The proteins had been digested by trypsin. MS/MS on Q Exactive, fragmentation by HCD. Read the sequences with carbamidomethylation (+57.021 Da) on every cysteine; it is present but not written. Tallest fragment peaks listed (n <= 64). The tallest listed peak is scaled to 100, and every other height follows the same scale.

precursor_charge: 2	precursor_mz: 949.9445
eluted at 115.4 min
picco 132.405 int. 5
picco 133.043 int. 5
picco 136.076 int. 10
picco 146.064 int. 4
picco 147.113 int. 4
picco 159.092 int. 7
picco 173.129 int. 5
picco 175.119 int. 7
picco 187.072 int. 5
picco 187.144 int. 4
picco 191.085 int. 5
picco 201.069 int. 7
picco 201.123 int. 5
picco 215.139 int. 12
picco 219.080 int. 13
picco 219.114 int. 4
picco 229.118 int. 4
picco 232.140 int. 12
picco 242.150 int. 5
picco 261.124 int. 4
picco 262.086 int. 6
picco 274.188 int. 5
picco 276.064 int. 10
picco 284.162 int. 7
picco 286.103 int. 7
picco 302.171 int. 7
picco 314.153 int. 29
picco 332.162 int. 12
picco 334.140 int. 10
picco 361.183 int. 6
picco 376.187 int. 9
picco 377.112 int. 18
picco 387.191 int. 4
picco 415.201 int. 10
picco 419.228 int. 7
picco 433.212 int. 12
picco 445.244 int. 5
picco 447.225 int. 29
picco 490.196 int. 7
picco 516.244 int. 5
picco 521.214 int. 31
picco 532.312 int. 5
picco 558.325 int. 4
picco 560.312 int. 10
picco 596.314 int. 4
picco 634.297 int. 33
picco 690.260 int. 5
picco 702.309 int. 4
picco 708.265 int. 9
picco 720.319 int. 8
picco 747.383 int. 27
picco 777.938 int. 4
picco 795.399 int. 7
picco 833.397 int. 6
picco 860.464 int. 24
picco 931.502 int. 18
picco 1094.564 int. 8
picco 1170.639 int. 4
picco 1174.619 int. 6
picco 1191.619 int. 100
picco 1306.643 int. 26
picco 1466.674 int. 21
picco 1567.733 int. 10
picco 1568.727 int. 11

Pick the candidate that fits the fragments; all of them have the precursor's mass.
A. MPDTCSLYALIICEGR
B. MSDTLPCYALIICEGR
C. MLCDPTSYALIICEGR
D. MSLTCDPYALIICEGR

Option D. b and y ions with a match: 9 for A, 10 for B, 9 for C and 18 for D.

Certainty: firm
Assigned peaks:
133.043: immonium C(cam)
136.076: immonium Y
173.129: int SL-CO
175.119: y1
187.072: int EG
187.144: int LT-CO
191.085: a2
201.069: b2-H2O
201.123: int SL
215.139: int LT
219.080: b2
232.140: y2
261.124: int PY
262.086: int TC
276.064: int CD
284.162: int SLT-H2O
302.171: int SLT
314.153: b3-H2O
332.162: b3
361.183: y3
377.112: int TCD
415.201: b4-H2O
433.212: b4
445.244: int PYAL
490.196: int LTCD
521.214: y4
558.325: int PYALI
596.314: y10^2+
634.297: y5
690.260: b6-H2O
708.265: b6
747.383: y6
860.464: y7
931.502: y8
1094.564: y9
1191.619: y10
1306.643: y11
1466.674: y12
1567.733: y13
1568.727: y13 M+1